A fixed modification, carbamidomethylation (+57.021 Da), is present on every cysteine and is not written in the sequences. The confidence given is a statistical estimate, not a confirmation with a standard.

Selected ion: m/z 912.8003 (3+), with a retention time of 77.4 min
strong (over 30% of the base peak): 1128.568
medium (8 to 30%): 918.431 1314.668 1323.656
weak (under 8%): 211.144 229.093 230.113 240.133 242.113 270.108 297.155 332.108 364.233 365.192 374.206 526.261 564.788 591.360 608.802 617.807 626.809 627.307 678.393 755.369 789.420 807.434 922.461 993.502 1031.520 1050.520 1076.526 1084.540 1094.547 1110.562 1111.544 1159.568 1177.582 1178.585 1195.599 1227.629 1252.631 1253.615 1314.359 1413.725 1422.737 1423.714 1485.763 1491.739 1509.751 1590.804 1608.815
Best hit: LIHGGISEDATTGAVSVPIYQTSTYR [0.99]
Calculated mass: 2735.3766 Da
Mass error: +0.9 ppm
Matched intensity: 92%
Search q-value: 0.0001
Precursor neutral mass: 2735.379 Da
Assigned peaks: 211.144 = internal PI, 230.113 = internal QT, 332.108 = internal SED, 364.233 = b3, 365.192 = internal IHGG, 374.206 = internal PIY, 526.261 = y4, 564.788 = y9^2, 591.360 = b6, 617.807 = b13-18^2, 626.809 = b13^2, 627.307 = y5, 678.393 = b7, 755.369 = y6, 789.420 = b8-18, 807.434 = b8, 918.431 = y7, 922.461 = b9, 993.502 = b10, 1031.520 = y8, 1076.526 = b11-18, 1094.547 = b11, 1110.562 = y9-18, 1111.544 = y9-17, 1128.568 = y9, 1177.582 = b12-18, 1195.599 = b12, 1227.629 = y10, 1252.631 = b13, 1314.668 = y11, 1323.656 = b14, 1413.725 = y12, 1422.737 = b15, 1491.739 = b16-18, 1509.751 = b16, 1590.804 = b17-18, 1608.815 = b17

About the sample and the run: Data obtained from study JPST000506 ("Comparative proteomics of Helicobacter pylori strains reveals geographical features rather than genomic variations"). Recorded for this sample: organism: Helicobacter pylori. Peptides were produced with trypsin as the protease.